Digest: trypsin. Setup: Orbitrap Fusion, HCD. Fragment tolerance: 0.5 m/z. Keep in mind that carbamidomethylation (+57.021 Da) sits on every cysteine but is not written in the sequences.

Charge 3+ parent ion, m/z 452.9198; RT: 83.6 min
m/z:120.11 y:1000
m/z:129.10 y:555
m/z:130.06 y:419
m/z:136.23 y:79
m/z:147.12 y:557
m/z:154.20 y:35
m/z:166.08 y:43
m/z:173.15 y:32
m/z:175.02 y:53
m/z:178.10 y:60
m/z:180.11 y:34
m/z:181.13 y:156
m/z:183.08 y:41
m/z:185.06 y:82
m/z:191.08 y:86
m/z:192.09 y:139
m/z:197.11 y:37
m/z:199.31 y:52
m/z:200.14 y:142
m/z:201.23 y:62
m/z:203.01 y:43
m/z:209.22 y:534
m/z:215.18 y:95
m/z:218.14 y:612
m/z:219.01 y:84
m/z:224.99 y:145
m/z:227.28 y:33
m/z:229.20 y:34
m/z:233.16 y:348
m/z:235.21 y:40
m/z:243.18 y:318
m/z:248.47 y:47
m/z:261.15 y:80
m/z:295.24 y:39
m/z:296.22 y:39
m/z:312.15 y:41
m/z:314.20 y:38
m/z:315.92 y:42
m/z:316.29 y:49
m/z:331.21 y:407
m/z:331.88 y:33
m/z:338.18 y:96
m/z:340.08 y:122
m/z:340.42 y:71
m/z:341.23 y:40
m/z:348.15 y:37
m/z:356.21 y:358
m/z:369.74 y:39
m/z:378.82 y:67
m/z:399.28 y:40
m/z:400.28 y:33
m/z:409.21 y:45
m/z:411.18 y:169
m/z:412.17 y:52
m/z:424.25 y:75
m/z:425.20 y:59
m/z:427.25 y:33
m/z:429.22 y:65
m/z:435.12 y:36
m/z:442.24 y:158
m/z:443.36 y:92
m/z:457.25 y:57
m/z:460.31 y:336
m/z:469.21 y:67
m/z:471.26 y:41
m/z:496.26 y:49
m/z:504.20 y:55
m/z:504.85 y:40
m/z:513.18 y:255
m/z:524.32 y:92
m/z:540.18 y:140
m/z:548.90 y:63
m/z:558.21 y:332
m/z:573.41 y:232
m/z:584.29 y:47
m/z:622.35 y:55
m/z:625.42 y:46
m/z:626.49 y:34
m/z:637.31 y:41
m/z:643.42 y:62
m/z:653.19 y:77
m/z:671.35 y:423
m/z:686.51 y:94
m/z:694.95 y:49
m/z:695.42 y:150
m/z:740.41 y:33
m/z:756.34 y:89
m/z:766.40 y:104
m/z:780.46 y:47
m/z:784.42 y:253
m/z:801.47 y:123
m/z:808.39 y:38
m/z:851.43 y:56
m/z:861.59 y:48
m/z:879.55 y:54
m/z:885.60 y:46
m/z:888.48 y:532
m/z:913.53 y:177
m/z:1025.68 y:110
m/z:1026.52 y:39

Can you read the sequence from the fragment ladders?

A precursor at m/z 452.9198 with charge 3+ means a neutral mass of 1355.738 Da.

With water plus a proton (19.018) as the starting point, the y ladder from the C-terminus reads:
y1 147.12: +128.10 = K/Q
y2 218.14: +71.02 = A
y3 331.21: +113.07 = L/I
y4 460.31: +129.10 = E
y5 573.41: +113.10 = L/I
y6 686.51: +113.10 = L/I
y7 801.47: +114.96 = D
y8 888.48: +87.01 = S
y9 1025.68: +137.20 = H
Taking the last y ion from MH+ leaves 331.06 = unidentified residues

The b ladder begins at 1.007 (a proton) and is read from the N-terminus:
b2 261.15: +260.14 = a gap that may be E + M, or F + L/I, or L/I + M(+15.99), or P + Y (this step gives no order)
b4 469.21: +208.06 = a gap that may be A + H (this step gives no order)
b6 671.35: +202.14 = a gap that may be A + M, or D + S, or T + T (this step gives no order)
b7 784.42: +113.07 = L/I

The complement of y 1025.68 lies 70.92 from b 261.15: A

Combined: {260.14}AHSDLLELA(K/Q). These steps give only the mass of each gap. L is written for L/I.

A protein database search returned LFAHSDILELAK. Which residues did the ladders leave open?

Gap 260.14 -> LF (260.152)
The whole peptide comes to 1355.745 Da, against 1355.738 measured.

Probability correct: 0.99
Explained peaks: 120.11 = F immonium, 129.10 = y1-18, 147.12 = y1, 200.14 = y2-18, 218.14 = y2, 233.16 = a2, 243.18 = b2-18, 261.15 = b2, 331.21 = y3, 442.24 = y4-18, 460.31 = y4, 469.21 = b4, 513.18 = y9(2+), 548.90 = y10(2+), 573.41 = y5, 622.35 = y11(2+), 671.35 = b6, 686.51 = y6, 766.40 = b7-18, 784.42 = b7, 801.47 = y7, 888.48 = y8, 1025.68 = y9